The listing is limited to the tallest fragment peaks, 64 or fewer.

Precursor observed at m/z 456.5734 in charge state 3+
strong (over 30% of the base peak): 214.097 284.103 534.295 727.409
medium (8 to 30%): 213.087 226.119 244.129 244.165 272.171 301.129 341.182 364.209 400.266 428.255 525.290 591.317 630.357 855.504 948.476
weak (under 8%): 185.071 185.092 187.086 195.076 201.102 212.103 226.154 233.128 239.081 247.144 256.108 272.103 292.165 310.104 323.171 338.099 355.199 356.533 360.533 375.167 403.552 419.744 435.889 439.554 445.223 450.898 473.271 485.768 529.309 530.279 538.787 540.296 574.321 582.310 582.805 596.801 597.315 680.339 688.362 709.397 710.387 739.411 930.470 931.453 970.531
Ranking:
#1 WNPDKPTEKPR (0.99)
Modifications: none
Calculated monoisotopic mass: 1366.6993 Da
Mass error: -0.7 ppm
Share of listed intensity explained: 71%
Protein match: Succinate dehydrogenase [ubiquinone] iron-sulfur subunit, mitochondrial (CTHT_0054850, G0SBU7)
Location: 63-73
Measured neutral mass: 1366.698 Da
Order taken from the database: P10-R11
Assigned peaks: 727.409 y6+ | 534.295 y9++ | 284.103 b2-NH3+ | 428.255 y7++ | 630.357 y5+ | 272.171 y2+ | 591.317 y10++ | 364.209 y6++ | 213.087 PD internal | 244.129 DK internal | 400.266 y3+ | 525.290 y9-H2O++ | 341.182 PDK internal | 855.504 y7+ | 301.129 b2+ | 582.805 y10-NH3++ | 970.531 y8+ | 529.309 y4+ | 709.397 y6-H2O+ | 485.768 y8++ | 185.092 PD-CO internal | 710.387 y6-NH3+ | 356.533 y9+++ | 355.199 y6-H2O++ | 419.744 y7-NH3++ | 212.103 NP internal | 450.898 precursor-NH3+++ | 582.310 y10-H2O++ | 226.154 KP internal

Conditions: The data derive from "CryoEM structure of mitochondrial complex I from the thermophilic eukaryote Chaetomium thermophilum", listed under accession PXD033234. Sample species: Thermochaetoides thermophila. Digest: trypsin. Fragmentation: HCD; instrument: Orbitrap Fusion Lumos.